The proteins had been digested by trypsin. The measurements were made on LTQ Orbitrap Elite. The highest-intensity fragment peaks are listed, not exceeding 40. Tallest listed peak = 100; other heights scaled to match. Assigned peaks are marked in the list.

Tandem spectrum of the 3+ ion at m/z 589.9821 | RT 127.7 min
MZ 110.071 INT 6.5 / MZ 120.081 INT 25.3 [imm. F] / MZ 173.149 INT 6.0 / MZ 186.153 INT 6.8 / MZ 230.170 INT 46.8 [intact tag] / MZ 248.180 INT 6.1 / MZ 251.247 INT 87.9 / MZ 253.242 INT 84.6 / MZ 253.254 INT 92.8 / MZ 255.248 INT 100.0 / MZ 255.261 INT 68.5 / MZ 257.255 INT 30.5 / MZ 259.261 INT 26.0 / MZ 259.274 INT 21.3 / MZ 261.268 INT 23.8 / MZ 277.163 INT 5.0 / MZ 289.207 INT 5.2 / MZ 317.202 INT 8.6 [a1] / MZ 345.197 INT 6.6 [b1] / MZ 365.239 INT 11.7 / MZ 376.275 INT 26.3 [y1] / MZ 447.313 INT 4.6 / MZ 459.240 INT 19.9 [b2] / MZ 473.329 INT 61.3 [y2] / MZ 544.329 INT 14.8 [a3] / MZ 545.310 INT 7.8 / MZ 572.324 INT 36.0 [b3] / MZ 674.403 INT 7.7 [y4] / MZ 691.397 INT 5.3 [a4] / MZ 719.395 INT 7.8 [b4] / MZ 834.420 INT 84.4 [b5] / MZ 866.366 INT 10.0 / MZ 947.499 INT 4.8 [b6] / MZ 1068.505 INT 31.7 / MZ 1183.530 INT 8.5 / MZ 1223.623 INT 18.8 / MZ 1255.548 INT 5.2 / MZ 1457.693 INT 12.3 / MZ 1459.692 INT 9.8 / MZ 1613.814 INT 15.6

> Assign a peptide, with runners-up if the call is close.
[TMT6plex]-DNLFDLM[Oxidation]SNPK[TMT6plex]
Reliability: secure
Competing matches: none

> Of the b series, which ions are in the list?
b1, b2, b3, b4, b5 and b6.

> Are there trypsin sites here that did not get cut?
Missed cleavages: none.